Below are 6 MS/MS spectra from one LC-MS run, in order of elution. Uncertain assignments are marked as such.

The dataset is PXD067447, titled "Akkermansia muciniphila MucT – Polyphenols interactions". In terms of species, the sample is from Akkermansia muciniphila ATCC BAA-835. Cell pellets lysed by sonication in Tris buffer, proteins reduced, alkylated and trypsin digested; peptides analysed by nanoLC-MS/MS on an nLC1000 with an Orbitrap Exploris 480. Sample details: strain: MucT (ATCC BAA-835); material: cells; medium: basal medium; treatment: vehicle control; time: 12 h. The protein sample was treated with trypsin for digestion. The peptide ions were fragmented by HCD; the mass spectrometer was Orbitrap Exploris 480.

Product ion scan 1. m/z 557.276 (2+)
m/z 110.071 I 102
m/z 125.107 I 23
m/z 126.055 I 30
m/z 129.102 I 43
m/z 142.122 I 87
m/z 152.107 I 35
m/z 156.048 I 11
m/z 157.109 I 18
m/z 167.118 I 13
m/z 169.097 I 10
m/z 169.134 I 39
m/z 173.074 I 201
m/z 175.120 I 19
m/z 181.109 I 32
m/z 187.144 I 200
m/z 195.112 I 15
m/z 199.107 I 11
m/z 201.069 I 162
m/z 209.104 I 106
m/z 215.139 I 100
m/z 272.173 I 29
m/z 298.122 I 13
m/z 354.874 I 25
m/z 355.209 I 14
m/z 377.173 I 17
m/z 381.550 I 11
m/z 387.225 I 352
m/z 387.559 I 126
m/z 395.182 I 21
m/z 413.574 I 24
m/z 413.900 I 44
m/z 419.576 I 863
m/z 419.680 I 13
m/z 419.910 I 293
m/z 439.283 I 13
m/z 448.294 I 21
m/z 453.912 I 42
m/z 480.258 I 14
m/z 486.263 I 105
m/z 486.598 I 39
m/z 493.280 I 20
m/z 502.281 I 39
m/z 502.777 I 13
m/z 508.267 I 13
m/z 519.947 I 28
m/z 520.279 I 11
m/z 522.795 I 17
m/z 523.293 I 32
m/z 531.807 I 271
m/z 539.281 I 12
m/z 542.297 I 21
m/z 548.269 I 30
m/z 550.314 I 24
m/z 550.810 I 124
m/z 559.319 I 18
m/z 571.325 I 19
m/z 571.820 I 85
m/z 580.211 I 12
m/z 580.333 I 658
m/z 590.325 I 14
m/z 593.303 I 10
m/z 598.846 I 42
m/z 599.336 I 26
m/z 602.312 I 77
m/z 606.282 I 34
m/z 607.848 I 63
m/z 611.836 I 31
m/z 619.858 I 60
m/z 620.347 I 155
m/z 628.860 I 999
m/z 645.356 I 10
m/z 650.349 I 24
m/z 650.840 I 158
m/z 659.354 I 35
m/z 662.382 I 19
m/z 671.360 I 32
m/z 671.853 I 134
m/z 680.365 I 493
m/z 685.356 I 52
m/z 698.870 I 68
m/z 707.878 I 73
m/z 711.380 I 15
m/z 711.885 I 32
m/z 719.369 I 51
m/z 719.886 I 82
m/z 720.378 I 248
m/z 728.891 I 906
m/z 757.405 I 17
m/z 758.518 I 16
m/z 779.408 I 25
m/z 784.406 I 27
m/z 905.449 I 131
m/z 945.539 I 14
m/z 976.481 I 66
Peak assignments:
110.07	Imm-H
157.11	y1-H2O+
175.12	y1+
181.11	a2+
209.10	b2+
377.17	b3-H2O+
395.18	b3+
508.27	b4+
548.27	p-H2O++
606.28	y6+
719.37	y7+
905.45	y8+
976.48	y9+
Top candidate: HAWLTEGSGR, probability 65%

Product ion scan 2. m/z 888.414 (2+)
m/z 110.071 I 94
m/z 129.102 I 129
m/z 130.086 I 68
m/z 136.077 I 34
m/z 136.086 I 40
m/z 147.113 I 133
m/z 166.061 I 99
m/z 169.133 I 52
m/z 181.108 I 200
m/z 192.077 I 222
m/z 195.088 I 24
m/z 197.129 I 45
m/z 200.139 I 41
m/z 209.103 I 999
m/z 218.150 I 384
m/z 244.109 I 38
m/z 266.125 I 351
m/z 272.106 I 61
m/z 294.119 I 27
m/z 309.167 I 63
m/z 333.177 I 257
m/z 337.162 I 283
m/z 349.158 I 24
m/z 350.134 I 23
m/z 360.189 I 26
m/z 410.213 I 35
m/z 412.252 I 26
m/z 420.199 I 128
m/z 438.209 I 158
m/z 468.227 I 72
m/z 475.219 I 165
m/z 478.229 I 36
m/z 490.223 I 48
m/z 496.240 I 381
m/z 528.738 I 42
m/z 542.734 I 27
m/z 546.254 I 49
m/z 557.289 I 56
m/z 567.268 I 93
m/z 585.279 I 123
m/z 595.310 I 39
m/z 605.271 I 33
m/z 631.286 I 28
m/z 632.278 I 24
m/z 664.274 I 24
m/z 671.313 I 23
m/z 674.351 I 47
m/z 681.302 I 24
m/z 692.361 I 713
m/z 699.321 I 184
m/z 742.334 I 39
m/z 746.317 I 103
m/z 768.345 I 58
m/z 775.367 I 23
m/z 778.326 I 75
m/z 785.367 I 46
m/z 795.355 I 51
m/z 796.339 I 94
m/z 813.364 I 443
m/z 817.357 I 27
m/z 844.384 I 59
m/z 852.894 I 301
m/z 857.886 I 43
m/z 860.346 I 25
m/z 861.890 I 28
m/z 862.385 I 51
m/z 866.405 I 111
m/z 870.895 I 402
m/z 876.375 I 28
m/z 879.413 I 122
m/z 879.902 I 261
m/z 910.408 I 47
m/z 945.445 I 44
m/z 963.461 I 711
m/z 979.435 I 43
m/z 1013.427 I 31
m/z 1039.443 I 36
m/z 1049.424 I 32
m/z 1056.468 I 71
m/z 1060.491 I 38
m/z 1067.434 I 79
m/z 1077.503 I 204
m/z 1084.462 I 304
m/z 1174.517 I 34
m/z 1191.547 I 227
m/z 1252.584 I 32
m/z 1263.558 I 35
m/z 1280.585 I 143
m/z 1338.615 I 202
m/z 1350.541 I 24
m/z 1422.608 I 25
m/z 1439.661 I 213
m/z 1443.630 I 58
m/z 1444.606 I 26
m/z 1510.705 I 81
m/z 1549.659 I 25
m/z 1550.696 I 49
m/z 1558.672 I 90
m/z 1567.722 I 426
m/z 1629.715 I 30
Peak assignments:
110.07	Imm-H
129.10	y1-H2O+
130.09	y1-NH3+
136.08	Imm-Y
147.11	y1+
169.13	int. PV-CO
181.11	a2+
195.09	int. HG
197.13	int. PV
200.14	y2-H2O+
209.10	b2+
218.15	y2+
244.11	int. PC(pam)-CO
266.13	b3+
272.11	int. PC(pam)
309.17	a4+
333.18	y3+
337.16	b4+
350.13	int. YDA
360.19	int. PVY
410.21	a5+
420.20	b5-H2O+
438.21	b5+
468.23	int. PC(pam)PV
475.22	int. PVYD
478.23	y4-H2O+
496.24	y4+
542.73	b10++
546.25	int. PVYDA
567.27	b6-H2O+
585.28	b6+
595.31	y5+
631.29	int. PC(pam)PVY
632.28	b12-NH3++
674.35	y6-H2O+
692.36	y6+
699.32	b7+
746.32	int. PC(pam)PVYD
785.37	a8+
795.36	b8-H2O+
796.34	b8-NH3+
813.36	b8+
844.38	y15-NH3++
852.89	y15++
866.41	y7+
879.41	p-H2O++
879.90	p-NH3++
910.41	b9+
945.45	y8-H2O+
963.46	y8+
1056.47	a10+
1067.43	b10-NH3+
1077.50	y9+
1084.46	b10+
1174.52	y10-NH3+
1191.55	y10+
1252.58	a12+
1263.56	b12-NH3+
1280.59	b12+
1338.62	y11+
1439.66	y12+
1510.71	y13+
1550.70	y14-NH3+
1558.67	b14+
1567.72	y14+
1629.72	b15+
Top candidate: AHGATFNNPC(pam)PVYDAK, probability 90%
Elemental formula: C78H114N22O24S | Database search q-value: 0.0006 | Order not fixed by the main ion series: none

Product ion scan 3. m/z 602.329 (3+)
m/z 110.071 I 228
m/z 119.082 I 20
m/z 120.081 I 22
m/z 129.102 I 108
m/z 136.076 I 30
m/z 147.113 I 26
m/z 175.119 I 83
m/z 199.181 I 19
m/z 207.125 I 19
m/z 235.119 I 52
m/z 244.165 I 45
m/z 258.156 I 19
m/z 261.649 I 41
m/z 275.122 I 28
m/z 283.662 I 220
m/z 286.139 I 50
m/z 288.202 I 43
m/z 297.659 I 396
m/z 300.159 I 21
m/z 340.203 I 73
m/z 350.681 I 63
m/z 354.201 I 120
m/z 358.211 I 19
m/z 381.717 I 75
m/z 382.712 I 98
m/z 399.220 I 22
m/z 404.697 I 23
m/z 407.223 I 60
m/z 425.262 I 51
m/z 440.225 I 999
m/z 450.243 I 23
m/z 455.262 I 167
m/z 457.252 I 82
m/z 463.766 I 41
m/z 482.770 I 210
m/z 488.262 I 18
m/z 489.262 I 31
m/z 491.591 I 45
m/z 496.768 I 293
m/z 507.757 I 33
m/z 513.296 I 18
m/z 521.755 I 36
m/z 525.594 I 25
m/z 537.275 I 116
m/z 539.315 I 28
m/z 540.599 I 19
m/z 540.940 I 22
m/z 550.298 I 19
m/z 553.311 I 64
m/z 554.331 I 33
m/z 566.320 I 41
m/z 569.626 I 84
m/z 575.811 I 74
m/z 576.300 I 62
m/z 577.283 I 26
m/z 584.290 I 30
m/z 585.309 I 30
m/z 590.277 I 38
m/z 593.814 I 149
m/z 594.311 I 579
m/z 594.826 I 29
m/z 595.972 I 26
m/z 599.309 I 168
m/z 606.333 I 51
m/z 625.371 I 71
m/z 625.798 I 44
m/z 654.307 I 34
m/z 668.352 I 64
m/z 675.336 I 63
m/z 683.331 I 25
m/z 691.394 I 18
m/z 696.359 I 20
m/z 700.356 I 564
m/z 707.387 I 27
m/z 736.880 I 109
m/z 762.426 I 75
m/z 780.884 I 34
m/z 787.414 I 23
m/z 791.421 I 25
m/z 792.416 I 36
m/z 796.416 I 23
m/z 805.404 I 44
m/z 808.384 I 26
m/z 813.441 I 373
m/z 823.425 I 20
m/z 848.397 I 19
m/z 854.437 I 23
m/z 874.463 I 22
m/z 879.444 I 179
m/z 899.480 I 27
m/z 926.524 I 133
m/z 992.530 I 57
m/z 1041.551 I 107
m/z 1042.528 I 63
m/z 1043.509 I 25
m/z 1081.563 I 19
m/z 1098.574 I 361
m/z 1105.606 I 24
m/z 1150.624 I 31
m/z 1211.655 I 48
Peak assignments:
110.07	Imm-H
175.12	y1+
258.16	b2+
286.14	int. IGD
288.20	y2+
297.66	b5++
300.16	y4++
350.68	y5++
354.20	b6++
382.71	b7++
407.22	y6++
425.26	y3+
440.23	b8++
450.24	int. QAHI
457.25	b4+
463.77	y7++
496.77	b9++
553.31	b10++
566.32	a5+
576.30	b5-H2O+
577.28	b5-NH3+
594.31	b5+
594.83	b11-H2O++
599.31	y4+
606.33	y10++
683.33	y5-NH3+
700.36	y5+
796.42	y6-NH3+
813.44	y6+
879.44	b8+
926.52	y7+
992.53	b9+
1041.55	y8+
1098.57	y9+
1105.61	b10+
1211.66	y10+
Top candidate: TRQAHIGDIITC(pam)HIR, probability 90%
Elemental formula: C76H129N27O22S | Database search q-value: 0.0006 | Order not fixed by the main ion series: T1-R2, Q3-A4

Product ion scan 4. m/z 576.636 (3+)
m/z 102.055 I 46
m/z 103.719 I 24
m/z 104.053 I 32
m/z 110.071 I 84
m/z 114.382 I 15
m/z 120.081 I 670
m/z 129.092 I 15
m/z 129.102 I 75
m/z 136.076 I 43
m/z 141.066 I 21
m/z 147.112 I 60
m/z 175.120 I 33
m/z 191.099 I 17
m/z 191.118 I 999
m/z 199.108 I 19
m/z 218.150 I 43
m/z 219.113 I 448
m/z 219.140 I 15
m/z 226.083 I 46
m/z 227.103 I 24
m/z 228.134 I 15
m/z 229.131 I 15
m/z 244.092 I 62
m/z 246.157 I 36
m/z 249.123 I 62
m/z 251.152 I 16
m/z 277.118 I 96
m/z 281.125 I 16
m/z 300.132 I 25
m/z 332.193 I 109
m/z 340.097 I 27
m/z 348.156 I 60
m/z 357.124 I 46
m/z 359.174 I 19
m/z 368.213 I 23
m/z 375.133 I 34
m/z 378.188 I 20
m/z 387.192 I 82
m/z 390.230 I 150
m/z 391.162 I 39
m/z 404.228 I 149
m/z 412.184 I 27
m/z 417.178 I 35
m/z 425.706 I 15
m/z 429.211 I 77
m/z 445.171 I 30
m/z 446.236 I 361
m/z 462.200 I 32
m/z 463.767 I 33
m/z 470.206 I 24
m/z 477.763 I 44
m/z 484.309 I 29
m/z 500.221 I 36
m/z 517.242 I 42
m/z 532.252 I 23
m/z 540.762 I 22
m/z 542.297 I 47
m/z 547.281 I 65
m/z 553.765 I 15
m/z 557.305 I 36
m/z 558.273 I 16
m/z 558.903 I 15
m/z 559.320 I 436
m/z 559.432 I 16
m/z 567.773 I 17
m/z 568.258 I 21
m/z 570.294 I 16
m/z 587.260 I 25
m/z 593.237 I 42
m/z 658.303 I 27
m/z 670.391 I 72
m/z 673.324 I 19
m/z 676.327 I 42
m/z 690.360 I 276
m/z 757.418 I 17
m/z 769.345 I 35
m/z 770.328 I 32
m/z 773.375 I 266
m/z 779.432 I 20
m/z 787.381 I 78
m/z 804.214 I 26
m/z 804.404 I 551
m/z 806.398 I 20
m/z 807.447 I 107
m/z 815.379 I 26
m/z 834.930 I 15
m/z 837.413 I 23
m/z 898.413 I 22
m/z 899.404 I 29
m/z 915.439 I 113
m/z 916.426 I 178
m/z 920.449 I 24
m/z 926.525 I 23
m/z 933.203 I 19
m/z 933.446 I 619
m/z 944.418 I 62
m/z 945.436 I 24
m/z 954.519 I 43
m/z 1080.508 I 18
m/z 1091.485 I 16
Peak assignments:
102.06	Imm-E
110.07	Imm-H
120.08	Imm-F
175.12	y1+
229.13	y2-NH3+
246.16	y2+
378.19	y7-H2O++
387.19	y7++
404.23	b7++
429.21	y4-NH3+
446.24	y4+
477.76	b8++
547.28	y5+
557.31	b5+
570.29	p-H2O+++
670.39	b6+
676.33	y6+
773.38	y7+
807.45	b7+
920.45	y8+
926.53	a8+
954.52	b8+
Top candidate: TALRDLHFPETAEAR with an M+1 precursor, probability 99%
Elemental formula: C75H119N23O24 | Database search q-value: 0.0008 | Order not fixed by the main ion series: T1-D5, A12-E13

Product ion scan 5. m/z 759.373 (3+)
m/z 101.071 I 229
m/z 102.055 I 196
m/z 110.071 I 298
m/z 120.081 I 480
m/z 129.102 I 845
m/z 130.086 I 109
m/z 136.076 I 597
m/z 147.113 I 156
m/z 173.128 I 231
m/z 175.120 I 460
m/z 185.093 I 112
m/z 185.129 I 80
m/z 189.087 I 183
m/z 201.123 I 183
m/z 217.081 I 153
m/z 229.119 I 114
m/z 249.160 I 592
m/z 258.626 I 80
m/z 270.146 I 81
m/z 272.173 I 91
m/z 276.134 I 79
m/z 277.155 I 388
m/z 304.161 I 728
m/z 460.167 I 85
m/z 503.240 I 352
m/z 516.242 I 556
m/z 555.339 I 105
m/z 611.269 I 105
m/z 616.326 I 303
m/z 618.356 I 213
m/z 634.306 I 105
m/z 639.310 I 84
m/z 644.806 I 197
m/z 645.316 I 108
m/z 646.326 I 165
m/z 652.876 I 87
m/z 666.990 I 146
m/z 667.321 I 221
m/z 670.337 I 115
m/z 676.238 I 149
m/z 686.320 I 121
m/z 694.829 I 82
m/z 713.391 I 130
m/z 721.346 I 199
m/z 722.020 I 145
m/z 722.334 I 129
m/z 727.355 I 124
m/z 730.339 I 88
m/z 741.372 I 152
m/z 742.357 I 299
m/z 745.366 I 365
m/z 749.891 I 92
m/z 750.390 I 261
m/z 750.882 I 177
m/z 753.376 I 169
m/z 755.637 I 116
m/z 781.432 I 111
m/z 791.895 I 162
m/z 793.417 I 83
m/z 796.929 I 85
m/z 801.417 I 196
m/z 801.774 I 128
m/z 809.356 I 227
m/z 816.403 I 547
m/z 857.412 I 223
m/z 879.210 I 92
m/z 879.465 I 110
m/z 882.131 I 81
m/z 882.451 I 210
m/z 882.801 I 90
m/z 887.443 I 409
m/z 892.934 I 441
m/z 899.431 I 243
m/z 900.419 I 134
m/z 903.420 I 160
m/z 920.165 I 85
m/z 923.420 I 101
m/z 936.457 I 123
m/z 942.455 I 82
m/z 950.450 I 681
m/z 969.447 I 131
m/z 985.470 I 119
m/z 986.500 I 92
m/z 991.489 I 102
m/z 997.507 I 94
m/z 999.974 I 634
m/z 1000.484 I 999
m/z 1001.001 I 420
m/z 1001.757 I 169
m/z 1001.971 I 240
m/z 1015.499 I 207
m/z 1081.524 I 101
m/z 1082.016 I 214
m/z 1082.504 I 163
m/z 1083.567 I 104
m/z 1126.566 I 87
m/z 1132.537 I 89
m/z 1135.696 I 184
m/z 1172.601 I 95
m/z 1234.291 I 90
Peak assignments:
120.08	Imm-F
136.08	Imm-Y
175.12	y1+
249.16	a2+
277.16	b2+
611.27	y5+
666.99	y17+++
667.32	y17+++ M+1
670.34	y11++
721.35	y18+++
753.38	p-NH3+++
791.90	y13++
809.36	y7+
857.41	y14++
892.93	y15++
923.42	y8+
936.46	b8+
950.45	y16++
999.97	y17++
1000.48	y17++ M+1
1081.52	y18++
1082.02	y18++ M+1
Top candidate: LYVDAMKDRFLNPTSMMSR with an M+1 precursor, probability 99%
Elemental formula: C98H159N27O29S3 | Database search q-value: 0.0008 | Order not fixed by the main ion series: K7-D8, R9-L11, P13-T14, S15-S18

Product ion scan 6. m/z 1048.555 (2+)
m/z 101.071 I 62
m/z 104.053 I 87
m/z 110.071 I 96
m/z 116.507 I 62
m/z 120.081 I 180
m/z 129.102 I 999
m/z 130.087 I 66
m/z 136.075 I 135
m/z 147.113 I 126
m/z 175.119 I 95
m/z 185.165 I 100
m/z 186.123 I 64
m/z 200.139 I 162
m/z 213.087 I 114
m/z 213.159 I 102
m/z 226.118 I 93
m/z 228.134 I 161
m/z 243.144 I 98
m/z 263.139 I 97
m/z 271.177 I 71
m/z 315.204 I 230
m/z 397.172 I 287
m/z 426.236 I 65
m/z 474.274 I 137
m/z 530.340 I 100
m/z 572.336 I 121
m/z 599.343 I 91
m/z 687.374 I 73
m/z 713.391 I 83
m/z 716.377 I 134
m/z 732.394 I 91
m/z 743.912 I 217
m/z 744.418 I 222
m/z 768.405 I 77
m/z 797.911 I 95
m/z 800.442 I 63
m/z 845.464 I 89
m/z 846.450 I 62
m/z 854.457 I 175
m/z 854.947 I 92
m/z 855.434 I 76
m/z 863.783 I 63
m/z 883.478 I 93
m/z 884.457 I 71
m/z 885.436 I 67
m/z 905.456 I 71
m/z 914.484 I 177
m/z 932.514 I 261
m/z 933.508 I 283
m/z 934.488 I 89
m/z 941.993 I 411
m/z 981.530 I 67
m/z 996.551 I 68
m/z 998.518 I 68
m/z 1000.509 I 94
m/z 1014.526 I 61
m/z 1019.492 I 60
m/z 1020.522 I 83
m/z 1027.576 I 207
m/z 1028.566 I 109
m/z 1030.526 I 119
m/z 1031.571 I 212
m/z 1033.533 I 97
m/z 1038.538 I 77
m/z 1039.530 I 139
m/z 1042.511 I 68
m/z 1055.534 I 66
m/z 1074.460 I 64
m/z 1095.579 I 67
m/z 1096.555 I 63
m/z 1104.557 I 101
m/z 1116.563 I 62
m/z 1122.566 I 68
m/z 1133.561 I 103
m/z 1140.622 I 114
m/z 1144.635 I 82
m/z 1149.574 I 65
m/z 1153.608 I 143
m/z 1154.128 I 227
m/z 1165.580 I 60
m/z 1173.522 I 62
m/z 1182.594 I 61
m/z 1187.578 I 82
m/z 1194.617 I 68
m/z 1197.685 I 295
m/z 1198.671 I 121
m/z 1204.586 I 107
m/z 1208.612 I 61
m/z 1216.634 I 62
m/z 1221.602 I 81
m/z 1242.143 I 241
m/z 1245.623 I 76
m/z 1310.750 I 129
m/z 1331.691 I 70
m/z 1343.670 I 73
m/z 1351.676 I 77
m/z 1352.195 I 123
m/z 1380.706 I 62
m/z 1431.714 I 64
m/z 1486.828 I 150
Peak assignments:
104.05	Imm-M
120.08	Imm-F
129.10	y1-H2O+
130.09	y1-NH3+
136.08	Imm-Y
147.11	y1+
186.12	y2-H2O+
200.14	b2+
271.18	b3+
716.38	b13++
797.91	b14++
854.46	b15++
905.46	b8+
1019.49	b9+
1039.53	p-NH3++
1133.56	b10+
1204.59	b11+
Top candidate: AKAFENMLNNAKVYLPSGK with an M+1 precursor, probability 85%
Elemental formula: C94H151N25O27S | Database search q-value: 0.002 | Order not fixed by the main ion series: A1-K2, F4-L8, K12-V13, P16-G18